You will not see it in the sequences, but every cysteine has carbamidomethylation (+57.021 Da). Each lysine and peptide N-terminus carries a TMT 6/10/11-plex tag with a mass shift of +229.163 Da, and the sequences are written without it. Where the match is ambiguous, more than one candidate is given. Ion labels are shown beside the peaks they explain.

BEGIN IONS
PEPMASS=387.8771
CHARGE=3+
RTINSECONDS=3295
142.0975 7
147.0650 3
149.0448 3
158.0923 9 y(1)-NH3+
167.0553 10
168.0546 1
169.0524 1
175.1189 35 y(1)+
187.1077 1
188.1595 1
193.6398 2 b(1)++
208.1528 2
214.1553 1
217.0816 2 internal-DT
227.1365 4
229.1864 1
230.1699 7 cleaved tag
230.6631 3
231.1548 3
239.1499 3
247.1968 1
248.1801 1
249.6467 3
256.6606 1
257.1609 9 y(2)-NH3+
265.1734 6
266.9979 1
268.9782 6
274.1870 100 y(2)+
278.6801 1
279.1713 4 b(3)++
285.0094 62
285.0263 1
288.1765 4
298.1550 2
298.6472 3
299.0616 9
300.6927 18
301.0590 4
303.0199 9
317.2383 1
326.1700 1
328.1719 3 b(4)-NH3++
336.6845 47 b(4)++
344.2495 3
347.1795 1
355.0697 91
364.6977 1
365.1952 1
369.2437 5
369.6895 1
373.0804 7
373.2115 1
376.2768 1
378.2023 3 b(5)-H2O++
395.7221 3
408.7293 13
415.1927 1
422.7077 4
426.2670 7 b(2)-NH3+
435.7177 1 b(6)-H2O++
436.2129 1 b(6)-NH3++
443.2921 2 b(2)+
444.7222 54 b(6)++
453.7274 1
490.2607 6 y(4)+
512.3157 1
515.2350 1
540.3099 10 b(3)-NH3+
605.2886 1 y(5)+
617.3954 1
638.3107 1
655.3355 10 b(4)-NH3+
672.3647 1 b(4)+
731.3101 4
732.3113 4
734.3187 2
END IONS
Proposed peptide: RGNDTDVR
Estimated probability: 0.99
Alternative assignments: none in contention
Modified residues: only the fixed ones; Calculated monoisotopic mass: 1160.6101 Da; Share of listed intensity explained: 49%; Protein's organism: Homo sapiens; Residues whose order the peaks leave open: T5-D6

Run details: Species of origin: Homo sapiens. Experimental condition: material: lung tissue; clinical group: never-smoker lung adenocarcinoma without EGFR or ALK alteration; extract: tryptic peptides, high-pH reversed-phase fraction, global proteome; fraction: 7. The sample was digested using trypsin. Measured on Q Exactive (HCD).